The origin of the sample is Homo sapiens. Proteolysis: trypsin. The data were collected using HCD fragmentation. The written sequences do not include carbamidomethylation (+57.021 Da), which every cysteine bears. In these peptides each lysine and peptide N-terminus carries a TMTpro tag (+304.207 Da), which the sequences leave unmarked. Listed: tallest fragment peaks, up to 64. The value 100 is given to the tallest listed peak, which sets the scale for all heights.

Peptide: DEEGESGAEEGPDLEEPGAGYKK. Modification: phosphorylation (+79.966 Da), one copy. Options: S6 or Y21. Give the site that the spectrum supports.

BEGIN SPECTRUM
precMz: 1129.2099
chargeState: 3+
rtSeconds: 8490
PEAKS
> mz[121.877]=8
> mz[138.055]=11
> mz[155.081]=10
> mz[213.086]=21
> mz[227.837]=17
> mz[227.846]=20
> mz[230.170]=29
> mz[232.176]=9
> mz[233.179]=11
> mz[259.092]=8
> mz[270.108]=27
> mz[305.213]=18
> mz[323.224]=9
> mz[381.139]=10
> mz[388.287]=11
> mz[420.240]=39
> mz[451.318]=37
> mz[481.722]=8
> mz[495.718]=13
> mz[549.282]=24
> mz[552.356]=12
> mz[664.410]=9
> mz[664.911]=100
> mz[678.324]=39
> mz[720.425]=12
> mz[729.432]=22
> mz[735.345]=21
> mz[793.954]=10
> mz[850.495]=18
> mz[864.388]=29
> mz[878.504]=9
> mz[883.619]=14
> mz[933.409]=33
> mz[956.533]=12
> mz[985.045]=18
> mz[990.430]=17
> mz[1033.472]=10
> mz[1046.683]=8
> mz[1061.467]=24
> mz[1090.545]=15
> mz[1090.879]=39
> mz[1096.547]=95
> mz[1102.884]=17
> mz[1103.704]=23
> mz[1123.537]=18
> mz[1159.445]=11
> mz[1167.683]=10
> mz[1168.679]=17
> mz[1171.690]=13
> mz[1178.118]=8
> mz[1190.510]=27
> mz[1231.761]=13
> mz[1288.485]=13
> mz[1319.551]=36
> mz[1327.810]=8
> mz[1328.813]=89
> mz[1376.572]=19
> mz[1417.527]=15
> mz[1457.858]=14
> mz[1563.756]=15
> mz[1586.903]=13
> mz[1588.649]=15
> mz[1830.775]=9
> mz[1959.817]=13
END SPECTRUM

The site that agrees with y7^2+ at 664.911, y4 at 1103.704 and y7 at 1328.813 is S6 and not Y21. The modification is on S6: DEEGES[+79.9663]GAEEGPDLEEPGAGYKK.

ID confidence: 99%
Peak annotations: {"y1": 451.32, "y2": 883.62, "y3": 1046.68, "y4": 1103.70, "y4^2+": 552.36, "y6": 1231.76, "y7": 1328.81, "y7^2+": 664.91, "y8": 1457.86, "y8^2+": 729.43, "y9": 1586.90, "y9^2+": 793.95, "y10^2+": 850.50, "y12^2+": 956.53, "y13^2+": 985.05, "y17^2+": 1178.12, "b1": 420.24, "b2": 549.28, "b3": 678.32, "b4": 735.35, "b5": 864.39, "b8": 1159.45, "b9": 1288.49, "b10": 1417.53, "y8-H2O^2+": 720.43, "b6-H3PO4": 933.41, "b7-H3PO4": 990.43, "b8-H3PO4": 1061.47, "b9-H3PO4": 1190.51, "b10-H3PO4": 1319.55, "b11-H3PO4": 1376.57, "b13-H3PO4": 1588.65, "b15-H3PO4": 1830.78, "b16-H3PO4": 1959.82, "precursor-H3PO4^3+": 1096.55, "precursor-NH3^3+": 1123.54, "internal GP": 155.08, "internal PD": 213.09, "internal EE": 259.09, "internal GPD": 270.11, "internal PGAGYK": 878.50, "tag ion": 305.21}